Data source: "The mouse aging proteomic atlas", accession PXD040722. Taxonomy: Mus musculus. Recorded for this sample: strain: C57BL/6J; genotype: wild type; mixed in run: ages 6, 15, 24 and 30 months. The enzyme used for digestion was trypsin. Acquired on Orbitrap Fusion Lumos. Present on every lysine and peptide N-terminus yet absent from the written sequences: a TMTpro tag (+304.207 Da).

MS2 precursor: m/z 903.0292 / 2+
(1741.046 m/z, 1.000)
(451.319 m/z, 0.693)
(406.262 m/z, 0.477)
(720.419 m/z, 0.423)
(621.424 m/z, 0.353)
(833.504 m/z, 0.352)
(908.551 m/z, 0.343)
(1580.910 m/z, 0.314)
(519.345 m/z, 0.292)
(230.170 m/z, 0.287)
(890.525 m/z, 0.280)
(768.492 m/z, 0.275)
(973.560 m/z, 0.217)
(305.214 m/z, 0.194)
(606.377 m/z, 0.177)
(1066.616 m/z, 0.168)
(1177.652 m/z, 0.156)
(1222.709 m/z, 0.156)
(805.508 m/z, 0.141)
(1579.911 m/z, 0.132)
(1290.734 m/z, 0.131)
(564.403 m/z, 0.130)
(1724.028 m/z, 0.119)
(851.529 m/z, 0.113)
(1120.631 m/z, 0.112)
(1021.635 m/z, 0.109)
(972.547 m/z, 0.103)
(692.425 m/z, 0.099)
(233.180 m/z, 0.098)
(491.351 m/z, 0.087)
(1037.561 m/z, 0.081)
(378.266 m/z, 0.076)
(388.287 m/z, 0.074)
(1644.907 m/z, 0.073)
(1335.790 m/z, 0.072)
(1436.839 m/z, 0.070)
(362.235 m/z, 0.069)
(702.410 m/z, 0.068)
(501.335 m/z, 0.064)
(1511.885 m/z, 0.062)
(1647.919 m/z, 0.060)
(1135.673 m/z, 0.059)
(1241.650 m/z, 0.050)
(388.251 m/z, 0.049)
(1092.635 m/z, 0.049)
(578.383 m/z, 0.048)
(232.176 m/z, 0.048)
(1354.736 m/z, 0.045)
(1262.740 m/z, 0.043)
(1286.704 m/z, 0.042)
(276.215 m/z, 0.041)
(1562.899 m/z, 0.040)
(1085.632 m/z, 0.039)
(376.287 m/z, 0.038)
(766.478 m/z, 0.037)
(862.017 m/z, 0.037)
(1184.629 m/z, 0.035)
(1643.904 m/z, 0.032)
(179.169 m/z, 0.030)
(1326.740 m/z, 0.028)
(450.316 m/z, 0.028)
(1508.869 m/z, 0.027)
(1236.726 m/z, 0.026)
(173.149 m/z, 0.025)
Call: TISNLGM(+15.99)FGIK
Match probability: 0.99
Other possibilities: none
Chemical formula: C69[13C]14H139N15[15N]4O22S | Calculated monoisotopic mass: 1804.0414 Da | Precursor mass error: +1.4 ppm | Matched intensity: 67% | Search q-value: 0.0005 | Species: Mus musculus | Specificity: one end was not made by the enzyme
Peak assignments: 305.214 (cleaved tag), 378.266 (a1+), 406.262 (b1+), 451.319 (y1+), 491.351 (a2+), 501.335 (b2-H2O+), 519.345 (b2+), 564.403 (y2+), 578.383 (a3+), 606.377 (b3+), 621.424 (y3+), 692.425 (a4+), 702.410 (b4-H2O+), 720.419 (b4+), 768.492 (y4+), 805.508 (a5+), 833.504 (b5+), 851.529 (y5-CH4SO+), 890.525 (b6+), 908.551 (y6-CH4SO+), 972.547 (y6+), 973.560 (b7-CH4SO+), 1021.635 (y7-CH4SO+), 1037.561 (b7+), 1085.632 (y7+), 1120.631 (b8-CH4SO+), 1135.673 (y8-CH4SO+), 1177.652 (b9-CH4SO+), 1184.629 (b8+), 1222.709 (y9-CH4SO+), 1241.650 (b9+), 1286.704 (y9+), 1290.734 (b10-CH4SO+), 1326.740 (a10+), 1335.790 (y10-CH4SO+), 1354.736 (b10+)